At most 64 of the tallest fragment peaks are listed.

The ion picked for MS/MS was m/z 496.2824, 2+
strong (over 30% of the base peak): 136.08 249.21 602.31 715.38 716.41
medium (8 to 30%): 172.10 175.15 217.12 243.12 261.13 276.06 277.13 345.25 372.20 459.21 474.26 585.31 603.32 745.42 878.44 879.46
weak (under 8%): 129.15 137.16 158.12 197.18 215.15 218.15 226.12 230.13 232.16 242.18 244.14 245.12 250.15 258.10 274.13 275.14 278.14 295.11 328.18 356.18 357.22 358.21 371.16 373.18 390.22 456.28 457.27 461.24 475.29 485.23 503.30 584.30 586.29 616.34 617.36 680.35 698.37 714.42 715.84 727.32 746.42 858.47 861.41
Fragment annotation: y1 at 175.15, y2 at 232.16, y3 at 345.25, y4 at 474.26, y5 at 602.31, y6 at 715.38, y7 at 878.44, b2 at 277.13, b3 at 390.22, y1-NH3 at 158.12, y2-NH3 at 215.15, y3-NH3 at 328.18, y4-H2O at 456.28, y5-H2O at 584.30, y5-NH3 at 585.31, y6-NH3 at 698.37, y7-NH3 at 861.41, b3-H2O at 372.20, a2 at 249.21, imm. Y at 136.08, b3-H2O 13C at 373.18, y4 13C at 475.29, y5-NH3 13C at 586.29, y5 13C at 603.32, y7 13C at 879.46
Leading candidate: LYLQEIGR
Assignment confidence: firm, 99%
Modified residues: none
Matched intensity: 62%
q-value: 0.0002
Taxon: Trichodesmium erythraeum
Precursor neutral mass: 990.550 Da
Residues the ladder does not order: none

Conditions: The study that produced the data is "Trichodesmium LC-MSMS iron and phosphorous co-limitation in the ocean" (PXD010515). organism=Trichodesmium erythraeum IMS101. Protein digestion was performed with trypsin. Mass spectrometer: Orbitrap Fusion. The fragment scans are low resolution (about ±0.5 m/z).